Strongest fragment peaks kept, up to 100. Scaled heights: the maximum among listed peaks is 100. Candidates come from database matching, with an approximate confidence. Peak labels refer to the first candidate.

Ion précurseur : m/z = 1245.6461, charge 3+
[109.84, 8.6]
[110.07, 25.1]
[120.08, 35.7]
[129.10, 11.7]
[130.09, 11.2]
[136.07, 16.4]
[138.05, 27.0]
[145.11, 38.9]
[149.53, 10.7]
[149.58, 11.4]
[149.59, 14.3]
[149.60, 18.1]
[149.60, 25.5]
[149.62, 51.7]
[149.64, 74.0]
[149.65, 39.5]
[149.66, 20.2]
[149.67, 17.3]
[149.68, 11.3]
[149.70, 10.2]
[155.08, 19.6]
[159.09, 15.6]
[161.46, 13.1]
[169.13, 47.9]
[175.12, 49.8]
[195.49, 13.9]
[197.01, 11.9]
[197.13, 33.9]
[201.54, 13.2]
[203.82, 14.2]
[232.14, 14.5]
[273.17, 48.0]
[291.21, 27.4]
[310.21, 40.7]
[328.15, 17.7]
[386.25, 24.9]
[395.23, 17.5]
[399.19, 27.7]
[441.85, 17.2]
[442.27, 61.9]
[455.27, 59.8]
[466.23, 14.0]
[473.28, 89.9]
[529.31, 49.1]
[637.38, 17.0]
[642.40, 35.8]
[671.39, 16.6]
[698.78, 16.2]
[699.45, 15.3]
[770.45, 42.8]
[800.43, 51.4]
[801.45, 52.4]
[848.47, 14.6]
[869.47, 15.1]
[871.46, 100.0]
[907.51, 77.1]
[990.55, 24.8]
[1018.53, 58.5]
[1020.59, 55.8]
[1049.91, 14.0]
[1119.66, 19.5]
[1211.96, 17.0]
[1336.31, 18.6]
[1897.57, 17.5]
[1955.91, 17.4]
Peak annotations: {"y1": 175.12, "y4": 442.27, "y5": 529.31, "y6": 642.40, "y7": 770.45, "y8": 907.51, "y9": 1020.59, "y10": 1119.66, "b1": 273.17, "b2": 386.25, "b3": 473.28, "b5": 671.39, "b6": 800.43, "b7": 871.46, "b8": 1018.53, "b3-H2O": 455.27, "int(PG)": 155.08, "int(PV-CO)": 169.13, "int(PV)": 197.13, "int(PVL)": 310.21, "int(PTE)": 328.15, "int(PTEA)": 399.19, "immonium H": 110.07, "immonium F": 120.08, "tag ion": 145.11}
Peptide call: (+144.10)-QLSPTEAFPVLVGDMDNSGSLNAQVIHQLSPGLR (prob. 0.90)
Molecular formula: C160[13C]3H264N45[15N]O52S; Calculated mass: 3733.9219 Da; Mass error: -1.5 ppm; Bonds covered: 15 of 33; Protein: Mitochondrial import receptor subunit TOM40 homolog (Tomm40, Q9QYA2); Residues: 140-173; Species: Mus musculus; Neutral mass: 3733.916 Da; Order not shown by the fragments: P4-T5, P9-Q24, P31-L33

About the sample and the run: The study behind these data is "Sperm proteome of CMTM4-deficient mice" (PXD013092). The material is from Mus musculus. Sample conditions: material: sperm; itraq mix: Cmtm4 knockout and wild type. Proteolytic enzyme: trypsin. Run on Q Exactive.